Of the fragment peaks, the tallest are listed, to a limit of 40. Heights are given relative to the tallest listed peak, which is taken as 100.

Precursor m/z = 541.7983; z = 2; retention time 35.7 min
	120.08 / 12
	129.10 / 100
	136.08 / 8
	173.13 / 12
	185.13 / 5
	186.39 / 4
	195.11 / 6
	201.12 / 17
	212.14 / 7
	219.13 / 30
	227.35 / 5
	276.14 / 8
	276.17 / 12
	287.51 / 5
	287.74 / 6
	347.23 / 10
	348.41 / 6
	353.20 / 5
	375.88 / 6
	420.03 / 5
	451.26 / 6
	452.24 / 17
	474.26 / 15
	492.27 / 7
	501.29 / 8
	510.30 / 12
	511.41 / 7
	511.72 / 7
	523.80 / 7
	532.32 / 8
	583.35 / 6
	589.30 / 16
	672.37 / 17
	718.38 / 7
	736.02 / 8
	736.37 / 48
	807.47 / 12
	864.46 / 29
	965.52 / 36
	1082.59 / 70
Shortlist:
  KM[Oxidation]AEIFKTV: 99%
Modifications: oxidation on M2 | Formula: C49H83N11O14S | Calculated mass: 1081.5842 Da | Precursor error: -2.0 ppm | Cleavages seen: 5 of 8 | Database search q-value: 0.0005 | Protein: 1-phosphatidylinositol 4,5-bisphosphate phosphodiesterase epsilon-1 (PLCE1, Q9P212)
Labelled peaks: 1082.59 -> parent, 736.37 -> b6, 965.52 -> b8, 219.13 -> y2, 864.46 -> b7, 201.12 -> y2-H2O, 589.30 -> b5, 474.26 -> b8-H2O++, 120.08 -> imm(F), 807.47 -> y7, 347.23 -> y3, 276.14 -> b2, 212.14 -> b2-CH4SO

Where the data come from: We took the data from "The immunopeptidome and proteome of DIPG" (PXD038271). This one is from Homo sapiens. Cell pellets lysed in IGEPAL buffer; serial immunoaffinity capture (BB7.2 then W6/32); acid elution, 5 kDa filter, C18 desalting, iRT spike; nanoLC-MS/MS on Q Exactive Plus, DDA, HCD. A protease was not used on the sample before the peptides were measured.